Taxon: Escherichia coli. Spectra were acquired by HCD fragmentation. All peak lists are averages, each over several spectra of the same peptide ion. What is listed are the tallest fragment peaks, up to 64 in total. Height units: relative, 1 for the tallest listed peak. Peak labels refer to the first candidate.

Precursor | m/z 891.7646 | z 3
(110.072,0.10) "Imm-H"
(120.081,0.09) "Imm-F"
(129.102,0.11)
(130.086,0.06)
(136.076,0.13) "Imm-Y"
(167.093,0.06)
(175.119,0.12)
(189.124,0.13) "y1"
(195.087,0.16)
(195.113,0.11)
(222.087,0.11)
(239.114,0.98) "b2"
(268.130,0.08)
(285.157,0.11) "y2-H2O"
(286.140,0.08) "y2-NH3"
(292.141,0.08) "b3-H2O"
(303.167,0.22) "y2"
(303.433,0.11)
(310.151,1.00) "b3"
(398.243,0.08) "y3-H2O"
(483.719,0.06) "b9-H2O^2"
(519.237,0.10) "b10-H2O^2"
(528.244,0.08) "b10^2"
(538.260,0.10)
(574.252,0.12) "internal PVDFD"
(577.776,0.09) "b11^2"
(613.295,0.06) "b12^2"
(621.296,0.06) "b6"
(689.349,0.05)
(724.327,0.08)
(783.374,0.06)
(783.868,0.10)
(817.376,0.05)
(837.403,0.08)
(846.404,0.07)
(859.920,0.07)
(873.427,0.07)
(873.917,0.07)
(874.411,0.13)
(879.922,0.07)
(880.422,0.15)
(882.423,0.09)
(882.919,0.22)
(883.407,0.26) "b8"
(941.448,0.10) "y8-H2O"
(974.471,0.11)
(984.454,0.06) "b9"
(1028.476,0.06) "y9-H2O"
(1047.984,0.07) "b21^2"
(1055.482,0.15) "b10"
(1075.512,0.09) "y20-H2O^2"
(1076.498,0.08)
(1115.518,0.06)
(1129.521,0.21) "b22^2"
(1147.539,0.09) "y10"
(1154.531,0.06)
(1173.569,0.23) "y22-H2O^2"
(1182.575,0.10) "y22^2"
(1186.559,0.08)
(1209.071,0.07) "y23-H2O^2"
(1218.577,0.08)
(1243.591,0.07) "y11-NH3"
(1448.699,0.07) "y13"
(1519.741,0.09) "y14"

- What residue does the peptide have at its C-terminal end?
  Lysine [K].

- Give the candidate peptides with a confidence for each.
  THAPVDFDTAVASTITSHDAGYINK[Acetyl] (confidence 99%)

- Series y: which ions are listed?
  y1, y2, y10, y13, y14 and y22.

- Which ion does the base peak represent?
  m/z 310.151, ion b3, the first 3 residues (THA), charge 1+.

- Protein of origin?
  Formate acetyltransferase 1 (pflB, P09373), residues 68 to 92.